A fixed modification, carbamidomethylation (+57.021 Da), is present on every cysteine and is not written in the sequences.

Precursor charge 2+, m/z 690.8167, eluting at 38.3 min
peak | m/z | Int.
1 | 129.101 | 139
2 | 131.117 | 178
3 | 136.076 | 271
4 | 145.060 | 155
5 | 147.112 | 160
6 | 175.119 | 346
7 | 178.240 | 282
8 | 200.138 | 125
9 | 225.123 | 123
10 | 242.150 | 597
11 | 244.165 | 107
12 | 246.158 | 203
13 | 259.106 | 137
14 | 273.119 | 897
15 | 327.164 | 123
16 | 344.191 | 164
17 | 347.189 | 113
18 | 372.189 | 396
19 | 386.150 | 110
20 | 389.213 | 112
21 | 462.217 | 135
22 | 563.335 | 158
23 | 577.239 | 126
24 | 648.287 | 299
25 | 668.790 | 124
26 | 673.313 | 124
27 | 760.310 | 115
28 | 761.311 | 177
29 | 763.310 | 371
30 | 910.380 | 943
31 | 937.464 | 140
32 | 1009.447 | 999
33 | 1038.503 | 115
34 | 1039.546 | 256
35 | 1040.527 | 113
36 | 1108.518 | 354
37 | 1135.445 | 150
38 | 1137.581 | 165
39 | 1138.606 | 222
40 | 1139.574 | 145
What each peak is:
y1 +K 147.11
y3 +AE 347.19
y4 +D 462.22
y5 +D 577.24
y6 +A 648.29
y7 +D 763.31
y8 +F 910.38
y9 +V 1009.45
y10 +V 1108.52
b2 +SG 145.06
b3 +Q 273.12
b4 +V 372.19
y1-H2O 129.10
a4 344.19
Assignment: SGQVVFDADDAEK (secure, 99%)
Theoretical neutral mass: 1379.6205 Da; Mass error: -1.2 ppm; Measured neutral mass: 1379.619 Da; Order taken from the database: S1-G2, A11-E12

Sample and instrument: Organism of origin: Moorella thermoacetica ATCC 39073. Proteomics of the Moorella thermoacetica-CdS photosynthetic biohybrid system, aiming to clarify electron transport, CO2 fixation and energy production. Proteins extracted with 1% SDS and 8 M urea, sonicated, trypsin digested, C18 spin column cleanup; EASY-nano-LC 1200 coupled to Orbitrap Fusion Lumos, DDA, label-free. The sample: strain: ATCC 39073. Protease for the digest: trypsin. Instrument: Orbitrap Fusion Lumos, HCD.